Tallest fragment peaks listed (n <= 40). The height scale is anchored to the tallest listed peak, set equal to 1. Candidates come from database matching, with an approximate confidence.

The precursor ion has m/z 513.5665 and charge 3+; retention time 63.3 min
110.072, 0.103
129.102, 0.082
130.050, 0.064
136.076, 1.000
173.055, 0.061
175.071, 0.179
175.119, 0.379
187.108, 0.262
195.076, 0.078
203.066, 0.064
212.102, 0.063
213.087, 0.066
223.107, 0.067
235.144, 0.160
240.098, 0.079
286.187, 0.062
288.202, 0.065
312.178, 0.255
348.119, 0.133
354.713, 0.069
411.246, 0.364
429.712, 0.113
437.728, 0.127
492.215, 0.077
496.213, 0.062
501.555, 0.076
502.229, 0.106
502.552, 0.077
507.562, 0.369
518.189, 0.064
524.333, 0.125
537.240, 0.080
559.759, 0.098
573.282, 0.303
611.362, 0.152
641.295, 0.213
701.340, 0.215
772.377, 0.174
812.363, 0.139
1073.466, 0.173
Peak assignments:
175.119 → y1+ +R
312.178 → y2+ +H
411.246 → y3+ +V
524.333 → y4+ +I
611.362 → y5+ +S
354.713 → y6++ +P
559.759 → y10++
641.295 → y11++ +Y
240.098 → b2-H2O+
507.562 → precursor-H2O+++
110.072 → immonium H
136.076 → immonium Y
Candidates, best first: {"QEYDESGPSIVHR, carrying a sodium ion in place of a proton (+21.982 Da) at an undetermined site": "90%"}
Observed mass: 1537.678 Da

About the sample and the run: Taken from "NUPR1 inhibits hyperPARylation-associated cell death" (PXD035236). The specimen is from Homo sapiens. Recorded for this sample: strain: MiaPaCa-2; material: cell lysate immunoprecipitate; genotype: Flag-NUPR1 overexpression; treatment: control (complete DMEM); time: 24 h; extract: anti-Flag immunoprecipitation. Digestion enzyme: trypsin. Acquisition details: instrument Q Exactive Plus, fragmentation HCD.